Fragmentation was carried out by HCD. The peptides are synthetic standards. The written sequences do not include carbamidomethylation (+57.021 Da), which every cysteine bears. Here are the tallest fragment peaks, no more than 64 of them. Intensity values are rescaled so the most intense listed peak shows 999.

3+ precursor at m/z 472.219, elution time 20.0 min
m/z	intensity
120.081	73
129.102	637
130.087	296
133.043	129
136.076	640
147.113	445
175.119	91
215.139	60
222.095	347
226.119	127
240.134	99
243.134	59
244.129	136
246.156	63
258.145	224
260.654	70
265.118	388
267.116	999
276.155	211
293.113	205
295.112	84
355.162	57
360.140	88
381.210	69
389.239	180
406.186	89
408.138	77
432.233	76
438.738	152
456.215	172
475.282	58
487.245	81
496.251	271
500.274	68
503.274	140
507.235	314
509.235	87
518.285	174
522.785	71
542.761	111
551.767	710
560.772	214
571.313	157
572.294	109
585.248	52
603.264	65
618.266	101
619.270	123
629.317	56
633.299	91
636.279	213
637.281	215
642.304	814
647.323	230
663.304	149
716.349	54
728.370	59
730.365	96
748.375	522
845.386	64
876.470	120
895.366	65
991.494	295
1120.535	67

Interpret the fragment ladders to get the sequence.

With m/z 472.219 and charge 3+, the precursor has a neutral mass of 1413.635 Da.

y ladder, starting at 19.018 for water plus a proton, read from the C-terminus:
y1 147.113: +128.095 = K
y2 276.155: +129.042 = E
y3 389.239: +113.084 = L/I
y4 518.285: +129.046 = E
y5 647.323: +129.038 = E
y6 748.375: +101.052 = T
y7 876.470: +128.095 = K
y8 991.494: +115.024 = D
y9 1120.535: +129.041 = E
Last y ion to whole peptide (MH+): 294.11 = possibly F + M(+15.99), or M + Y (order not shown)

The steps fix <294.11>EDKTEELEK, where a mass stands for residues that they leave open. I and L are not distinguished.

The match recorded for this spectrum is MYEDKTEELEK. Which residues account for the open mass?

The gap of 294.11 is MY, calculated 294.104.
The peptide's calculated mass is 1413.633 Da.

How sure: 99%
Matched peaks: 267.12 a2, 642.30 y10++, 551.77 y9-H2O++, 136.08 imm. Y, 129.10 y1-H2O, 748.38 y6, 147.11 y1, 265.12 int(YE-CO), 130.09 y1-NH3, 991.49 y8, 496.25 y8++, 647.32 y5, 258.15 y2-H2O, 560.77 y9++, 276.16 y2, 293.11 int(YE), 389.24 y3, 518.29 y4, 438.74 y7++, 244.13 int(DK), 876.47 y7, 730.37 y6-H2O, 633.30 y10-H2O++, 360.14 int(TEE), 295.11 b2, 487.25 y8-H2O++, 408.14 int(YED), 500.27 y4-H2O, 1120.54 y9, 215.14 int(EL-CO), 243.13 int(EL), 629.32 y5-H2O